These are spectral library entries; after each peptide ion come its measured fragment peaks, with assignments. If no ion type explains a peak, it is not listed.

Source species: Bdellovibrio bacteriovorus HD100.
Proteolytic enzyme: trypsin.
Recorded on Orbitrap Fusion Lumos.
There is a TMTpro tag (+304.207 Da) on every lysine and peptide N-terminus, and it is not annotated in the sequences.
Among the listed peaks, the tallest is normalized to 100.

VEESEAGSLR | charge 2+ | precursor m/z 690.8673
271.176|28 "y2-17"
288.203|13 "y2"
305.214|38 "whole tag"
358.209|10 "y3-17"
376.288|41 "a1"
404.283|61 "b1"
415.231|13 "y4-17"
432.256|15 "y4"
486.269|11 "y5-17"
503.294|100 "y5"
533.327|38 "b2"
662.370|40 "b3"
682.360|64 "prec-17(2+)"
719.368|48 "y7"
731.392|15 "b4-18"
749.398|24 "b4"
848.410|43 "y8"
878.443|37 "b5"
949.480|15 "b6"
977.453|39 "y9"
1006.499|15 "b7"
1075.522|12 "b8-18"
1093.527|20 "b8"
ID confidence: firm, 99%

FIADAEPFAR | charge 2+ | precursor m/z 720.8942
175.119|17 "y1"
217.133|7 "internal PF-28"
245.128|8 "internal PF"
305.214|15 "whole tag"
316.166|9 "internal PFA"
424.287|10 "a1"
452.283|38 "b1"
473.248|39 "y4-17"
490.276|78 "y4"
565.366|17 "b2"
636.404|10 "b3"
690.356|100 "y6"
711.889|7 "prec-18(2+)"
751.430|44 "b4"
822.464|15 "b5"
876.419|19 "y8"
923.510|9 "a6"
951.505|34 "b6"
989.501|17 "y9"
ID confidence: firm, 99%

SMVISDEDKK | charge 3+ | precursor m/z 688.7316
305.214|39 "whole tag"
364.251|10 "a1"
392.246|46 "b1"
442.314|69 "y2(2+)"
451.319|48 "y1"
495.291|10 "a2"
499.827|20 "y3(2+)"
505.274|9 "b2-18"
523.286|60 "b2"
564.348|52 "y4(2+)"
594.360|16 "a3"
621.863|9 "y5(2+)"
622.354|100 "b3"
665.378|30 "y6(2+)"
682.730|19 "prec-18(3+)"
721.920|26 "y7(2+)"
735.437|54 "b4"
771.451|15 "y8(2+)"
807.437|17 "b9(2+)"
822.470|12 "b5"
836.974|21 "y9(2+)"
883.618|18 "y2"
937.496|54 "b6"
1066.535|15 "b7"
1127.695|10 "y4"
1181.565|59 "b8"
1242.722|9 "y5"
1329.750|42 "y6"
1442.834|19 "y7"
ID confidence: firm, 99%

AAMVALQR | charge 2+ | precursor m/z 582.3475
175.119|58 "y1"
286.150|28 "y2-17"
302.153|7 "internal AMV"
303.177|11 "y2"
305.214|7 "whole tag"
373.190|10 "internal AMVA"
376.251|30 "b1"
399.235|13 "y3-17"
416.260|6 "y3"
447.288|28 "b2"
470.271|7 "y4-17"
487.298|11 "y4"
550.333|7 "a3"
569.339|5 "y5-17"
578.328|75 "b3"
586.366|11 "y5"
649.402|7 "a4"
677.396|64 "b4"
700.384|6 "y6-17"
717.405|13 "y6"
748.433|100 "b5"
788.441|32 "y7"
861.520|28 "b6"
ID confidence: firm, 99%

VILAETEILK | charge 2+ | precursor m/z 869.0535
305.215|21 "whole tag"
376.287|27 "a1"
404.282|100 "b1"
427.255|4 "internal ILAE"
451.319|71 "y1"
489.371|7 "a2"
517.366|69 "b2"
564.403|51 "y2"
602.456|7 "a3"
630.450|58 "b3"
677.486|24 "y3"
701.486|37 "b4"
802.529|3 "a5"
806.530|19 "y4"
830.529|30 "b5"
860.048|7 "prec-18(2+)"
907.579|26 "y5"
931.574|16 "b6"
1036.620|20 "y6"
1042.607|13 "b7-18"
1060.618|48 "b7"
1107.660|25 "y7"
1173.703|42 "b8"
1220.743|26 "y8"
1286.791|21 "b9"
1333.823|29 "y9"
ID confidence: firm, 99%